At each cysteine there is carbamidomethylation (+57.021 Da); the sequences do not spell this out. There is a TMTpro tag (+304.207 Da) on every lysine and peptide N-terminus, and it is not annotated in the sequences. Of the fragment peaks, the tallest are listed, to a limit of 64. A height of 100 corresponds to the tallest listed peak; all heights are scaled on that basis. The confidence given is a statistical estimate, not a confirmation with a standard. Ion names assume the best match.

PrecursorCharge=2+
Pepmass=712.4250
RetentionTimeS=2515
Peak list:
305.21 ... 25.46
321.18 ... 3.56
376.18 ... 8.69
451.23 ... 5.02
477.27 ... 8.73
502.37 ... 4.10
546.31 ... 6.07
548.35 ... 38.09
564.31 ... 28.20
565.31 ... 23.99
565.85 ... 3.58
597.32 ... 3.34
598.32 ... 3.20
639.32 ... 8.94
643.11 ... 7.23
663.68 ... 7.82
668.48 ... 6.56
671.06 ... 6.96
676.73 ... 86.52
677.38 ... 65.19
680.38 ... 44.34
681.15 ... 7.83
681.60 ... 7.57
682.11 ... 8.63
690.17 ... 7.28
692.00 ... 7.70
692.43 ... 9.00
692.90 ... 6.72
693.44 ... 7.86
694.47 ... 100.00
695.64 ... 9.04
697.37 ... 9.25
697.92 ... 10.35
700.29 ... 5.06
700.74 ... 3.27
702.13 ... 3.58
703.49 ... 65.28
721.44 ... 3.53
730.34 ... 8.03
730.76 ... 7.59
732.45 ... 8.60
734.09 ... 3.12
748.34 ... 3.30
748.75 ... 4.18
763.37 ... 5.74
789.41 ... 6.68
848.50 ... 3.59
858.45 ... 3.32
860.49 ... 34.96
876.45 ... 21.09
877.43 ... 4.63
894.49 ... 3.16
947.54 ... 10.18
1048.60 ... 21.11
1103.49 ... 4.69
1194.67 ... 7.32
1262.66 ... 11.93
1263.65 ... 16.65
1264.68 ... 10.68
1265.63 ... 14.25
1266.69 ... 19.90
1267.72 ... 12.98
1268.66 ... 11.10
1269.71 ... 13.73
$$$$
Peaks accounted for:
| m/z | ion |
|---|---|
| 703.49 | precursor-H2O^2 |
| 548.35 | y2 |
| 860.49 | y6 |
| 564.31 | b3 |
| 1048.60 | y8 |
| 876.45 | b7 |
| 947.54 | y7 |
| 692.43 | y4 |
| 477.27 | b2 |
| 376.18 | b1 |
| 732.45 | b5 |
| 789.41 | b6 |
| 546.31 | b3-H2O |
| 763.37 | y5 |
| 451.23 | y1 |
| 877.43 | b7 13C |
| 848.50 | a7 |
| 858.45 | b7-H2O |
Candidate sequences:
* ATSPAGSPK - confident, 99%
Modifications: only the fixed ones
Formula: C50[13C]14H108N12[15N]4O19
Precursor error: +1.9 ppm
Cleavages seen: 8 of 8
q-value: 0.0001
Source protein: Ribonuclease E (KY5_2715c, A0A291Q8D8)
Position in protein: 1164-1172
Protein's organism: Streptomyces formicae
Measured neutral mass: 1422.835 Da
Residues the ladder does not order: none

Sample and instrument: In terms of species, the sample is from Streptomyces formicae. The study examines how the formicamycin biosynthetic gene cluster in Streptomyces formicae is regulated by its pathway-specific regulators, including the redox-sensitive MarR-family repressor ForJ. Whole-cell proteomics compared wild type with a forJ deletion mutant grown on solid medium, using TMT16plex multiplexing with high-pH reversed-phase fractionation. Sample details: material: whole-cell biomass; medium: SFM agar; time: 5 days growth. The digesting enzyme was trypsin. Fragmentation was carried out by CID, with Orbitrap Eclipse as the instrument. Low-resolution MS/MS; allow 0.5 m/z on fragment masses.